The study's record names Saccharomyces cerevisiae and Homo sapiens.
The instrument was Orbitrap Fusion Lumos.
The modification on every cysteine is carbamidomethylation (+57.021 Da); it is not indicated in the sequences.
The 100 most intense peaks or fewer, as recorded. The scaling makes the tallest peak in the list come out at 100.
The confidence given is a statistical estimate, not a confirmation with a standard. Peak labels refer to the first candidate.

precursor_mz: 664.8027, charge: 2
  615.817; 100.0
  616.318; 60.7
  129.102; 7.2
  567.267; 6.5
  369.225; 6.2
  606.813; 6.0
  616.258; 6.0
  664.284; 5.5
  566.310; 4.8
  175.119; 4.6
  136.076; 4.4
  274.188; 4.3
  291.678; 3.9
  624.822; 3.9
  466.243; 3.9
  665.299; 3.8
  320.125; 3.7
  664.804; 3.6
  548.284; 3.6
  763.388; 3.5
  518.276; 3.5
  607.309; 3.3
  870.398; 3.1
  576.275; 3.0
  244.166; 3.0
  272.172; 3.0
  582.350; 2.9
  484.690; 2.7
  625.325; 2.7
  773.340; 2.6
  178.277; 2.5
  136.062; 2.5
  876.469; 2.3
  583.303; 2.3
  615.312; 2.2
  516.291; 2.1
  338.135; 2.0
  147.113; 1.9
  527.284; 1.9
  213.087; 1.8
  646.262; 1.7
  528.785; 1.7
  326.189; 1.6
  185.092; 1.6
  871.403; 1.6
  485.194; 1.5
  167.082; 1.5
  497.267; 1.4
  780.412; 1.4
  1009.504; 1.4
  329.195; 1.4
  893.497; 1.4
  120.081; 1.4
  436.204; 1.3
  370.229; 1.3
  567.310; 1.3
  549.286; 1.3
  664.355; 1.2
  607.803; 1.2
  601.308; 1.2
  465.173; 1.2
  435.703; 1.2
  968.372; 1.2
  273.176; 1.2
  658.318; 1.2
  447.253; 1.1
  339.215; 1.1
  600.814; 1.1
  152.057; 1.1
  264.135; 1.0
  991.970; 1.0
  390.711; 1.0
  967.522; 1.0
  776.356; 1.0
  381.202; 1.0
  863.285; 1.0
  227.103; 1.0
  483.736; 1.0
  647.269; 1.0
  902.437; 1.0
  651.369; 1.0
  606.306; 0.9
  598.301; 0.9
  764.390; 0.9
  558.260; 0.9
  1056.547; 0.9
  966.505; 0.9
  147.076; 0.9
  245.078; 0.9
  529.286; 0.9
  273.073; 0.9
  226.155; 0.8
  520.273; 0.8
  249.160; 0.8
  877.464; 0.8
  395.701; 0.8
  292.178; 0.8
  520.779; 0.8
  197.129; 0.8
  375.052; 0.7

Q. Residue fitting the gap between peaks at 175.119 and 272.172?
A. The gap equals 97.053 and corresponds to proline (P), which has a residue mass of 97.053.

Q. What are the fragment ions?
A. imm. Y at 136.076; a2 at 147.076; y1 at 175.119; y2 at 272.172; y2 M+1 at 273.176; y5²⁺ at 291.678; y5²⁺ M+1 at 292.178; b3-H2O at 320.125; y6-H3PO4²⁺ at 326.189; y3 at 329.195; b3 at 338.135; y7-H3PO4²⁺ at 390.711; y8-H3PO4²⁺ at 447.253; y9-H3PO4²⁺ at 528.785; y9-H3PO4²⁺ M+1 at 529.286; y5 at 582.350; precursor-H3PO4²⁺ at 615.817; precursor-H3PO4²⁺ M+1 at 616.318; y6-H3PO4 at 651.369; precursor²⁺ at 664.804; precursor²⁺ M+1 at 665.299; y7-H3PO4 at 780.412; y8-H3PO4 at 893.497; b8-H3PO4 at 902.437

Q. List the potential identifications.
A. SSYLES[Phospho]PRGPR 0.99

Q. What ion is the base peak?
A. The ion precursor-H3PO4²⁺ gives the peak at m/z 615.817; it corresponds to the whole peptide after loss of phosphoric acid.

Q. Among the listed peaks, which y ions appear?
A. y1, y2, y3 and y5.

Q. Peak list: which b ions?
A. b3.